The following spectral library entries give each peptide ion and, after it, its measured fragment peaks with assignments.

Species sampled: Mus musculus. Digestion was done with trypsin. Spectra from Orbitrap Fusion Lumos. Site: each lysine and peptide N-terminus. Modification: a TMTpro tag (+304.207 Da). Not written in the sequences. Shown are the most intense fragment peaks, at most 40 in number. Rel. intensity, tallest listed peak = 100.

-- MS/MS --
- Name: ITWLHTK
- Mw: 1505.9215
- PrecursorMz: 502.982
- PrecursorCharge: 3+
• 110.071 ... 100.0 [imm. H]
• 120.081 ... 28.3
• 159.092 ... 15.7 [imm. W]
• 175.119 ... 23.4
• 230.170 ... 14.8
• 251.150 ... 8.8 [internal-LH]
• 305.215 ... 39.4 [tag ion]
• 323.225 ... 68.5
• 345.218 ... 11.3 [y3^2+]
• 376.289 ... 8.8
• 388.288 ... 23.7
• 390.304 ... 17.6 [a1]
• 404.283 ... 51.4
• 418.299 ... 47.7 [b1]
• 424.836 ... 13.6
• 440.283 ... 8.6
• 442.276 ... 14.1
• 451.321 ... 41.5 [y1]
• 475.321 ... 15.0
• 501.337 ... 8.5 [b2-H2O]
• 519.347 ... 30.7 [b2]
• 538.353 ... 12.5
• 548.375 ... 10.0
• 552.369 ... 49.6 [y2]
• 563.302 ... 7.2
• 574.389 ... 14.7
• 602.351 ... 7.2
• 604.362 ... 7.1
• 661.384 ... 19.5
• 671.417 ... 25.0 [y3-H2O]
• 673.457 ... 6.5
• 675.407 ... 6.4
• 677.431 ... 15.7 [a3]
• 687.414 ... 7.4 [b3-H2O]
• 689.430 ... 18.5 [y3]
• 705.427 ... 36.0 [b3]
• 721.456 ... 12.4
• 818.511 ... 22.4 [b4]
• 833.534 ... 13.5
• 1441.926 ... 6.4
Conf.: 0.99

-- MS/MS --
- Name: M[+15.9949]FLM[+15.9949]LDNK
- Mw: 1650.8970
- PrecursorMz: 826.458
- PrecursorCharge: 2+
• 110.071 ... 16.4
• 136.075 ... 35.1
• 156.077 ... 12.1
• 175.119 ... 20.5
• 230.170 ... 36.0
• 233.180 ... 19.8
• 235.119 ... 15.7
• 305.214 ... 39.8 [tag ion]
• 333.108 ... 16.0
• 351.118 ... 12.6
• 388.251 ... 24.8
• 388.288 ... 19.0
• 451.319 ... 44.0 [y1]
• 452.249 ... 22.0 [b1]
• 481.308 ... 24.3
• 507.324 ... 12.9
• 535.319 ... 19.5 [b2-CH4SO]
• 565.362 ... 63.2 [y2]
• 571.322 ... 13.0 [a2]
• 599.317 ... 12.7 [b2]
• 648.403 ... 25.5 [b3-CH4SO]
• 680.389 ... 23.5 [y3]
• 712.401 ... 12.5 [b3]
• 731.442 ... 12.0
• 772.370 ... 19.2
• 793.472 ... 20.0 [y4]
• 876.510 ... 27.4 [y5-CH4SO]
• 959.551 ... 24.9
• 994.517 ... 13.1
• 1023.547 ... 14.9 [b6-CH4SO]
• 1202.597 ... 14.8
• 1362.767 ... 31.8
• 1366.774 ... 36.2
• 1426.767 ... 14.5
• 1430.771 ... 19.6
• 1453.829 ... 12.9
• 1491.777 ... 17.6
• 1495.792 ... 22.2
• 1523.907 ... 100.0
• 1587.905 ... 66.1
Conf.: 0.99